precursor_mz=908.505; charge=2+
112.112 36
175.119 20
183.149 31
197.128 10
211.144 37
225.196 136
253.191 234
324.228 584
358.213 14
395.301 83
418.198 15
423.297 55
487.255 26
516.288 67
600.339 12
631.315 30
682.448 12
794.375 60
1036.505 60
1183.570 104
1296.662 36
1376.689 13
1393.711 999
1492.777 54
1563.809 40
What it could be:
#1 (+26)-LLAVPLFELYDNVQR: fairly high
Monoisotopic mass: 1814.9931 Da
Matched intensity: 99%
Backbone bonds with an ion: 10 of 14
Assignments: 112.112 a1, 175.119 y1, 183.149 internal-PL-CO, 197.128 internal-VP, 211.144 internal-PL, 225.196 a2, 253.191 b2, 324.228 b3, 358.213 internal-PLF, 395.301 a4, 423.297 b4, 487.255 internal-PLFE, 516.288 y4, 600.339 internal-PLFEL, 631.315 y5, 794.375 y6, 1036.505 y8, 1183.570 y9, 1296.662 y10, 1376.689 y11-NH3, 1393.711 y11, 1492.777 y12, 1563.809 y13

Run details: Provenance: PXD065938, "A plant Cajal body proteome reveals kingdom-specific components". Species of origin: Nicotiana benthamiana. Sample conditions: material: leaf nuclear fractions and isolated Cajal bodies; extract: fluorescence-activated sorted nuclei and particles, crosslink reversed; method: label-free, Orbitrap Exploris 480, top20 HCD; pooled peak list. The protease used was trypsin. Fragment m/z values are singly charged equivalents where a charge could be assigned, and as recorded otherwise.